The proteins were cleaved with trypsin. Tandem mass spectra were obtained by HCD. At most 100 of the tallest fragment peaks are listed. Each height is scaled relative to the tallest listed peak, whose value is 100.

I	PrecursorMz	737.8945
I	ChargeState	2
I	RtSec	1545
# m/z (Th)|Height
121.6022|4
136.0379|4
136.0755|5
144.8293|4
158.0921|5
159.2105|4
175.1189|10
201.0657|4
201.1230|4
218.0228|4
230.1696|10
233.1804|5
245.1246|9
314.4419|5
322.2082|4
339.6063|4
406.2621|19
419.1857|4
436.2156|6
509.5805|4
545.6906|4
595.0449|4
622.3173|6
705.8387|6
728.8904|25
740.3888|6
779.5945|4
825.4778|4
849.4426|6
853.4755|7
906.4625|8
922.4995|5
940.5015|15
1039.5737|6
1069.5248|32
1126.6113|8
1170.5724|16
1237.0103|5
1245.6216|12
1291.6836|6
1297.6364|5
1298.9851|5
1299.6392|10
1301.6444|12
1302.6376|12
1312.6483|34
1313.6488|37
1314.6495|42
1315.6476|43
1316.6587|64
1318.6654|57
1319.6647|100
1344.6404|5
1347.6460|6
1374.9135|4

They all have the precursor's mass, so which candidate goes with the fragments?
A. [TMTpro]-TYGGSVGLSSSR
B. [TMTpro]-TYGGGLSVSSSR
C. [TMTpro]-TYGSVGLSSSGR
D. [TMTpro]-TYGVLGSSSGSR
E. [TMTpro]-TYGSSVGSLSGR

Selected: B, [TMTpro]-TYGGGLSVSSSR.

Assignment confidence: near certain, 99%
Marked peaks:
- y11, 1069.52
- prec-H2O^2, 728.89
- b1, 406.26
- b7, 940.50
- y1, 175.12
- y2-NH3, 245.12
- y10, 906.46
- b9, 1126.61
- b6, 853.48
- y9, 849.44
- b8, 1039.57
- y4, 436.22
- b5, 740.39
- y6, 622.32
- y1-NH3, 158.09
- immonium Y, 136.08
- b7-H2O, 922.50
- a6, 825.48
- y4-NH3, 419.19